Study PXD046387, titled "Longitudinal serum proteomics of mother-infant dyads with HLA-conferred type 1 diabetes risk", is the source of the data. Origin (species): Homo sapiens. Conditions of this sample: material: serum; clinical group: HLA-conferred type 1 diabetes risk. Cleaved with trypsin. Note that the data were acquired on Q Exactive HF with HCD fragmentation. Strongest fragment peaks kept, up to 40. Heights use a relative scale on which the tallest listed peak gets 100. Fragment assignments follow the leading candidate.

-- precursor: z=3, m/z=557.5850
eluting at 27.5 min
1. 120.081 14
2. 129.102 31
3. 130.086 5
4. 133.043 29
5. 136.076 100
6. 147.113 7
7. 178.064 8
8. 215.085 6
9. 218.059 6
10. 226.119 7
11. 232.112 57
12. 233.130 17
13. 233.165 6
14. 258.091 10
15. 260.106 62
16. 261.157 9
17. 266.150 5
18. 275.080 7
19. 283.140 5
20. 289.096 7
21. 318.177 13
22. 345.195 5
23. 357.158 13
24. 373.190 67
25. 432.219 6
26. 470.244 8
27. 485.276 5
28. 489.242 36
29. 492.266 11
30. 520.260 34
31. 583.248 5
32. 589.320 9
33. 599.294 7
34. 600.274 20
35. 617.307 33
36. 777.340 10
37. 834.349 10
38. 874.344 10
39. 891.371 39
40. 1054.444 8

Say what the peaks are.
immonium Y = 136.076, b3 = 373.190, b2 = 260.106, a2 = 232.112, y9 = 891.371, y5 = 489.242, b4 = 520.260, b5 = 617.307, y1-18 = 129.102, a1 = 133.043, y6-17 = 600.274, immonium F = 120.081, y3 = 318.177, a4 = 492.266, y8 = 834.349, y7 = 777.340, y9-17 = 874.344, y2 = 261.157, a5 = 589.320, b9 = 1054.444, y1 = 147.113, b5-18 = 599.294, C[+57.0215]Q internal = 289.096, GGC[+57.0215] internal = 275.080, y4 = 432.219, GC[+57.0215] internal = 218.059, y1-17 = 130.086, a3 = 345.195

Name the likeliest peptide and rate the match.
C[+57.0215]VLFPYGGC[+57.0215]QGNGNK (0.99)